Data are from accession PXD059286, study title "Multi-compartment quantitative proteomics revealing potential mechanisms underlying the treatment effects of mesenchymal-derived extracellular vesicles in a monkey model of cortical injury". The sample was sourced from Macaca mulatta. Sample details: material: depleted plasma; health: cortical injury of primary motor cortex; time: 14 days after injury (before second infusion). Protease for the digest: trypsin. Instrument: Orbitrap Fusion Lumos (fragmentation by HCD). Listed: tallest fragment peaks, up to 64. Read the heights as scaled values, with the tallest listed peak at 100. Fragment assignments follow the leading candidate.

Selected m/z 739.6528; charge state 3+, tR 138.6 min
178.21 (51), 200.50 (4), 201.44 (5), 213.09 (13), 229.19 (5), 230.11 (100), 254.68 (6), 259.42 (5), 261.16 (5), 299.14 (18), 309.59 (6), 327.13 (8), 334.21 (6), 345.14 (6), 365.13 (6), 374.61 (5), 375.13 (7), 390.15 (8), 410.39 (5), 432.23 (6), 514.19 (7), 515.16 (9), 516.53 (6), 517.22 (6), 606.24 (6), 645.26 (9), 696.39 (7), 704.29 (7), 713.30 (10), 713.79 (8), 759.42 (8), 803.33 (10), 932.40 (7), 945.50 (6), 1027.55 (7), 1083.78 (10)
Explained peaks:
y2	230.11
y2-NH3	213.09
b7	803.33
b5	645.26
b4-NH3	515.16
y3	390.15
b8-H2O	932.40
internal FGC[Carbamidomethyl]	365.13
internal TEN	345.14
Matches:
1. QC[Carbamidomethyl]QDLGTFTENMVVFGC[Carbamidomethyl]PN (prob. 60%)
Neutral mass: 2215.937 Da